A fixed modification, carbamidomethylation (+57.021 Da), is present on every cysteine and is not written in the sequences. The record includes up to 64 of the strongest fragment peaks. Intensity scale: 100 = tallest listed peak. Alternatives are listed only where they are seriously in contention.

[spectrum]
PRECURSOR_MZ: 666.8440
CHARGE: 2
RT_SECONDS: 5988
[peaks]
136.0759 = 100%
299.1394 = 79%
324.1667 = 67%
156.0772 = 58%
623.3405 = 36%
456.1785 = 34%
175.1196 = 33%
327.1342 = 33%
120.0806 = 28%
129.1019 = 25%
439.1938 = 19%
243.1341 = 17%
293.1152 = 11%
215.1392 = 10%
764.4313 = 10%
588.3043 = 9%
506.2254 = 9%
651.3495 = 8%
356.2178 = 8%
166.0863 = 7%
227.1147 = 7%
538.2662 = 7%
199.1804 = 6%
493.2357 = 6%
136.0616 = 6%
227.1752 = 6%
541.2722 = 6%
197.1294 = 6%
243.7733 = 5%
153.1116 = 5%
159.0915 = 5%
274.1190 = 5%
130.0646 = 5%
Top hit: YYEIILVDPAH
Confidence in the match: 99%
Formula: C64H93N13O18; Precursor error: -2.0 ppm; Intensity explained: 71%; Bond coverage: 9 of 10; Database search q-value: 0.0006; Termini: one end was not made by the enzyme; Order taken from the database: none
Marked peaks: 136.0759 is imm Y; 156.0772 is y1; 199.1804 is int(II-CO); 215.1392 is int(EI-CO); 227.1147 is y2; 227.1752 is int(II); 243.1341 is int(EI); 293.1152 is int(YE); 299.1394 is a2; 324.1667 is y3; 327.1342 is b2; 356.2178 is int(EII); 439.1938 is y4; 456.1785 is b3; 538.2662 is y5; 651.3495 is y6; 764.4313 is y7

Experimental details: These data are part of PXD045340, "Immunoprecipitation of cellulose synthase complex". The biological source of the sample is Arabidopsis thaliana. Experimental condition: material: seedlings; genotype: expressing LTi6b-GFP; treatment: control bait LTi6b-GFP; time: 10 days old; extract: GFP-Trap immunoprecipitation, on-bead trypsin digest. Enzyme: trypsin. The peptide ions were fragmented by HCD; the mass spectrometer was Q Exactive.